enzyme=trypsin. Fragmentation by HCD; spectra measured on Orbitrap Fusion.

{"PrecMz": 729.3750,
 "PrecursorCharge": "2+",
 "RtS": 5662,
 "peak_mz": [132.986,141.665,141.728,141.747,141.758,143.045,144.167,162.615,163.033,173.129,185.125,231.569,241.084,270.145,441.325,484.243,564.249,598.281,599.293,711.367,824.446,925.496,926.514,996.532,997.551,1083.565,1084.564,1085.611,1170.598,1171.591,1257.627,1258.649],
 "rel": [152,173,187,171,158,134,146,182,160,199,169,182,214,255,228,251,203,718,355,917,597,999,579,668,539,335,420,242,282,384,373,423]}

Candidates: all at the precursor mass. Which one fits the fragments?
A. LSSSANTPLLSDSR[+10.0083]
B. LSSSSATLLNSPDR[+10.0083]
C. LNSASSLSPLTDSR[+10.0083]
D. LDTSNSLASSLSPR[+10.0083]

Answer: B, LSSSSATLLNSPDR[+10.0083]. The counts of b and y ions that match are 4 for A, 10 for B, 1 for C and 1 for D.

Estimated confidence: confident, 99%
Labelled peaks: 185.125 [y1]; 484.243 [y4]; 598.281 [y5]; 711.367 [y6]; 824.446 [y7]; 925.496 [y8]; 996.532 [y9]; 1083.565 [y10]; 1170.598 [y11]; 1257.627 [y12]; 270.145 [b3-H2O]; 173.129 [a2]; 1084.564 [y10 13C]